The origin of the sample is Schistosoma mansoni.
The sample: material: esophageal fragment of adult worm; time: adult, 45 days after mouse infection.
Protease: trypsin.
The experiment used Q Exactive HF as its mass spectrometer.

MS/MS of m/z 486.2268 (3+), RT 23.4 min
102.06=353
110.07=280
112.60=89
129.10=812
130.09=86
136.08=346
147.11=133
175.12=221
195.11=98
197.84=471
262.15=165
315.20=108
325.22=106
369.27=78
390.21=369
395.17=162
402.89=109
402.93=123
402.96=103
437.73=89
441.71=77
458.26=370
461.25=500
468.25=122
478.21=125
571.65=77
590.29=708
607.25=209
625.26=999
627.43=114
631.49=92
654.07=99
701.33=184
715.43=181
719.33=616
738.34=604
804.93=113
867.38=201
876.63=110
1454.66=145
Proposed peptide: (+57.02)-HAETELEEAQSR
Match confidence: tentative, 50%
Not ruled out: H(+57.02)AETELEEAQSR (speculative, 20%); something unlisted (speculative, 30%)
Same sequence; the site is what is uncertain.
Peak assignments (top candidate): 175.12 y1; 262.15 y2; 390.21 y3; 461.25 y4; 590.29 y5; 719.33 y6; 395.17 b3; 625.26 b5; 738.34 b6; 867.38 b7; 701.33 y6-H2O; 478.21 b4-H2O; 607.25 b5-H2O; 102.06 imm. E; 110.07 imm. H